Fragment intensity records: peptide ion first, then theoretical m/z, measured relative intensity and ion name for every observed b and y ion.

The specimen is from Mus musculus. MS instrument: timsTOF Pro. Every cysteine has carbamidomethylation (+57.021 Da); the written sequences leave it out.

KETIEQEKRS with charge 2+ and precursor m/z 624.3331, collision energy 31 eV
472.277	60	b4+
519.289	17	y4+
601.319	83	b5+
647.347	100	y5+
776.390	55	y6+
858.420	16	b7+
889.474	30	y7+
986.515	60	b8+
990.521	44	y8+

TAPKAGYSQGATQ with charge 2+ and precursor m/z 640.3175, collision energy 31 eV
526.298	94	b6+
591.273	80	y6+
689.362	41	b7+
776.394	61	b8+
904.452	69	b9+
961.474	17	b10+
1032.511	100	b11+

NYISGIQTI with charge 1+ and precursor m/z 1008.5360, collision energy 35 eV
361.208	43	y3+
391.198	97	b3+
478.230	74	b4+
531.314	12	y5+
535.251	67	b5+
618.346	60	y6+
648.335	100	b6+
731.430	90	y7+
776.394	61	b7+
877.441	89	b8+
894.493	47	y8+

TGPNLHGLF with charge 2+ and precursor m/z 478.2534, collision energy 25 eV
336.192	17	y3+
370.172	12	b4+
473.251	34	y4+
483.256	6	b5+
586.335	35	y5+
620.315	22	b6+
677.337	28	b7+
700.378	66	y6+
790.421	35	b8+
797.430	100	y7+
854.452	57	y8+

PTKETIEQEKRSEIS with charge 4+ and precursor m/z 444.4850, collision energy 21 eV
327.203	10	b3+
335.692	21	b6++
348.177	15	y3+
360.206	13	y6++
400.213	12	b7++
435.209	15	y4+
456.245	21	b4+
464.243	10	b8++
488.757	18	y8++
528.764	10	b9++
553.278	56	y9++
557.293	100	b5+
591.310	15	y5+
609.820	15	y10++
660.344	23	y11++
670.377	12	b6+
714.378	2	b12++
719.405	18	y6+
724.865	18	y12++
778.899	39	b13++
788.912	19	y13++
799.420	12	b7+
848.447	5	y7+
927.478	5	b8+
1056.521	11	b9+